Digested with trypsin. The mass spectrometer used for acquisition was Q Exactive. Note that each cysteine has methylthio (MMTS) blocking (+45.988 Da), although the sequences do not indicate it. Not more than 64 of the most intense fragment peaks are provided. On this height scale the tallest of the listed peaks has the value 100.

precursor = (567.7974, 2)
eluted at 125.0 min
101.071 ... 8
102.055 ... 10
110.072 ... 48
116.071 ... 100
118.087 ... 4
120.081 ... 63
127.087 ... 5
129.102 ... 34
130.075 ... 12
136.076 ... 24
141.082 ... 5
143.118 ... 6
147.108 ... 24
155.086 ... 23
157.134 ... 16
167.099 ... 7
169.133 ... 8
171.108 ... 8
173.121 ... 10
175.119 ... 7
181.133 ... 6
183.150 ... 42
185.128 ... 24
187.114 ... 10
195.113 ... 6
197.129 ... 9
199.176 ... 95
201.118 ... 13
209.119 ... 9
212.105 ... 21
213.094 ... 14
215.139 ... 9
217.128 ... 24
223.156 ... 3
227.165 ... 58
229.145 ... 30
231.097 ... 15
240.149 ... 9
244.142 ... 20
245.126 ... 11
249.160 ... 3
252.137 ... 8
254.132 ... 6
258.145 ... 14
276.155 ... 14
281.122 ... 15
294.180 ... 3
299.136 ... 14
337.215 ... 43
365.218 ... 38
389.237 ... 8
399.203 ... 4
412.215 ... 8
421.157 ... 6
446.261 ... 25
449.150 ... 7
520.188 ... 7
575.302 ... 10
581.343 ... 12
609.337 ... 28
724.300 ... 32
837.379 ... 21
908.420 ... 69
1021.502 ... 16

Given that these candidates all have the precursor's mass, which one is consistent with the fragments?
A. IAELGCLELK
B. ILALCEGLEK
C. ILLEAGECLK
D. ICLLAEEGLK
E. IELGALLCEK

B. Number of matched b and y ions: 3 for A, 8 for B, 2 for C, 3 for D and 2 for E.

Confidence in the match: 99%
Labelled peaks: 102.055: imm. E; 129.102: y1-H2O; 258.145: y2-H2O; 276.155: y2; 389.237: y3; 446.261: y4; 575.302: y5; 724.300: y6; 837.379: y7; 908.420: y8; 1021.502: y9